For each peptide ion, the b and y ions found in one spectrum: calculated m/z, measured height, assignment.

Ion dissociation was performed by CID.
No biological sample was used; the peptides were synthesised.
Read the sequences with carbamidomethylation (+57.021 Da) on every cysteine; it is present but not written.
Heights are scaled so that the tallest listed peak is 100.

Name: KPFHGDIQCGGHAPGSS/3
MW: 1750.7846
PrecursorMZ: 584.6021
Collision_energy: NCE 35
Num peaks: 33
193.0819 1 y(2)
226.1550 4 b(2)
335.1512 1 y(8)(2+)
341.6690 4 b(6)(2+)
347.1561 22 y(4)
373.2234 1 b(3)
398.2110 14 b(7)(2+)
415.1665 12 y(9)(2+)
418.1932 5 y(5)
462.2403 59 b(8)(2+)
479.1958 10 y(10)(2+)
510.2823 5 b(4)
535.7378 14 y(11)(2+)
542.2557 82 b(9)(2+)
555.2521 5 y(6)
567.3038 33 b(5)
570.7664 8 b(10)(2+)
612.2736 7 y(7)
621.7620 7 y(13)(2+)
667.8066 10 b(12)(2+)
669.2951 29 y(8)
682.3307 10 b(6)
690.2915 14 y(14)(2+)
703.3251 92 b(13)(2+)
751.8515 4 b(14)(2+)
763.8257 12 y(15)(2+)
780.3622 44 b(15)(2+)
795.4148 18 b(7)
812.3521 45 y(16)(2+)
823.8782 100 b(16)(2+)
829.3257 37 y(9)
923.4734 10 b(8)
957.3843 3 y(10)

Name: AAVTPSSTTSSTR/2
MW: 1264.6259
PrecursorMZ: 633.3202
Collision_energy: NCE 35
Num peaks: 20
242.1499 5 b(3)
343.1976 26 b(4)
363.1987 1 y(3)
450.2307 2 y(4)
462.2251 30 y(9)(2+)
512.7489 40 y(10)(2+)
527.2824 2 b(6)
551.2784 3 y(5)
562.2831 16 y(11)(2+)
597.8017 2 y(12)(2+)
614.3144 3 b(7)
652.3260 3 y(6)
739.3581 3 y(7)
816.4098 1 b(9)
826.3901 4 y(8)
903.4418 1 b(10)
923.4429 100 y(9)
1024.4906 20 y(10)
1091.5215 2 b(12)
1123.5590 2 y(11)

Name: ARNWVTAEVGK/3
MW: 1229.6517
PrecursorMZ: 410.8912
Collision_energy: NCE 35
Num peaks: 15
252.1448 1 y(5)(2+)
264.6375 4 b(4)(2+)
303.2027 27 y(3)
314.1717 92 b(5)(2+)
352.2029 2 y(7)(2+)
364.6956 14 b(6)(2+)
400.2141 4 b(7)(2+)
432.2453 7 y(4)
464.7354 2 b(8)(2+)
502.2640 1 y(9)(2+)
503.2824 11 y(5)
514.2696 2 b(9)(2+)
528.2678 12 b(4)
604.3301 100 y(6)
627.3362 11 b(5)

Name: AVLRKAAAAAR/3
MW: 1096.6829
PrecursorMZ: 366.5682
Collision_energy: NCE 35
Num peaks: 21
171.1128 9 b(2)
175.1190 1 y(1)
230.1373 1 y(5)(2+)
246.1561 3 y(2)
265.6559 2 y(6)(2+)
284.1969 2 b(3)
317.1932 13 y(3)
320.2187 19 b(6)(2+)
329.7034 2 y(7)(2+)
355.7372 6 b(7)(2+)
388.2303 24 y(4)
391.2558 1 b(8)(2+)
407.7539 7 y(8)(2+)
426.7743 2 b(9)(2+)
440.2980 2 b(4)
459.2674 18 y(5)
464.2960 100 y(9)(2+)
513.8302 9 y(10)(2+)
530.3045 7 y(6)
568.3929 8 b(5)
639.4301 3 b(6)